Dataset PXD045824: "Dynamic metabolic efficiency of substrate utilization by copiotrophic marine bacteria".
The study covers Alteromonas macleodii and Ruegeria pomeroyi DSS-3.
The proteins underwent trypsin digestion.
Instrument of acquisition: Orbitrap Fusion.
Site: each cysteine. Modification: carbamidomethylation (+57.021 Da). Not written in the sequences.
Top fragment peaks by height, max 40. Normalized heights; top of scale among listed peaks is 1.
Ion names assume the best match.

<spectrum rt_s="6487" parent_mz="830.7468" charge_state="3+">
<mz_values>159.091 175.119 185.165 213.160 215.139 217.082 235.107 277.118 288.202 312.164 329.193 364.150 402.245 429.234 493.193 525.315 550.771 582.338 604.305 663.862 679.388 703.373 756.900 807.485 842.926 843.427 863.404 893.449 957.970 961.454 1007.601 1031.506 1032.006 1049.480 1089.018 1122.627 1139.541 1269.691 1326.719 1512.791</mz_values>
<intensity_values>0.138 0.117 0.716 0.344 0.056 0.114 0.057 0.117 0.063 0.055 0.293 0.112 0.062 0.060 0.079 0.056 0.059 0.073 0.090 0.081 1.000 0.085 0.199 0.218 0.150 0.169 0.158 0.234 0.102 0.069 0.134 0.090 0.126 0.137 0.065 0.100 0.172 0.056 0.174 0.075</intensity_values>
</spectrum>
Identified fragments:
ion	m/z
y(1)+	175.119
y(3)+	329.193
y(5)+	525.315
y(6)+	582.338
y(7)+	679.388
y(8)+	807.485
y(10)+	1007.601
y(11)+	1122.627
y(12)+	1269.691
y(13)+	1326.719
y(13)++	663.862
y(14)+	1512.791
y(14)++	756.900
y(16)++	842.926
y(17)++	893.449
y(18)++	957.970
y(19)++	1031.506
y(20)++	1089.018
y(21)++	1139.541
b(2)+	213.160
b(4)+	429.234
y(3)-NH3+	312.164
a(2)+	185.165
internal IT	215.139
internal TD	217.082
internal FE	277.118
internal TDF	364.150
internal TDFE	493.193
imm W	159.091
y(16)++ M+1	843.427
y(19)++ M+1	1032.006
First choice: VITDFETGDWGFDTVKPGPVPGR (99%)
Mods: none; Molecular formula: C114H168N28O35; Monoisotopic mass: 2489.2227 Da; Mass error: -1.7 ppm; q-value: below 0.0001; Order taken from the database: V1-I2, G8-D9, T14-V15, P19-V20, P21-G22
Looks chimeric with: IRQDSTVENGLNLWCVSDNLR [z=3] - y(2)+ 288.202, y(3)+ 402.245, y(5)+ 604.305, y(6)+ 703.373, y(7)+ 863.404, y(8)+ 1049.480